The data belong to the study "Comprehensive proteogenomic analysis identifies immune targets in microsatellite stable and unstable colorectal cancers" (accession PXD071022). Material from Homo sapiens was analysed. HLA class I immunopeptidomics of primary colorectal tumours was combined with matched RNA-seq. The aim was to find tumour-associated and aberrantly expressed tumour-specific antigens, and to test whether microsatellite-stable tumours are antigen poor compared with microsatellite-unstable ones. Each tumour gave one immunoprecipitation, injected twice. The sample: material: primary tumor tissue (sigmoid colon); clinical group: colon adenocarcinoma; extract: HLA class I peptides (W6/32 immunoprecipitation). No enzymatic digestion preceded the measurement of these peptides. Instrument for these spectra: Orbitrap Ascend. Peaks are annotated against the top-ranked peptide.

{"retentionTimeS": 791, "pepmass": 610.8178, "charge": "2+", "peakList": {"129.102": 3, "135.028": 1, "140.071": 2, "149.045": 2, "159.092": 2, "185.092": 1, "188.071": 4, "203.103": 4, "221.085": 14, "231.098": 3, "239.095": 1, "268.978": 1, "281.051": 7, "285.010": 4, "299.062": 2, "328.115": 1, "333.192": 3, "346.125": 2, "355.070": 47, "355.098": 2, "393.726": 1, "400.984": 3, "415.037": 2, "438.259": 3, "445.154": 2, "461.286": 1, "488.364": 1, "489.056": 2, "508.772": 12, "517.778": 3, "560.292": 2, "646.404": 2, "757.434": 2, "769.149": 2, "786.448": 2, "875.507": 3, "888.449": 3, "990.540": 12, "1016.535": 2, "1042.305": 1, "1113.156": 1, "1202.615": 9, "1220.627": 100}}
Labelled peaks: imm W 159.09, a2 203.10, b2 231.10, b3-H2O 328.12, y2 333.19, b3 346.13, y7(2+) 438.26, y3 461.29, b9(2+) 508.77, y9(2+) 560.29, y5 646.40, y6-NH3 757.43, y7 875.51, b8 888.45, y8 990.54, b9 1016.54, precursor 1220.63
Best candidate: TEDTQGKKKW - 99%
PTMs: none
Calculated mass: 1219.6197 Da
Share of listed intensity explained: 57%
Bonds covered: 7 of 9
Protein: Kinase D-interacting substrate of 220 kDa (KIDINS220, Q9ULH0)
Position in protein: 642-651
Species: Homo sapiens
Stretches of unproven order: T4-Q5, G6-K7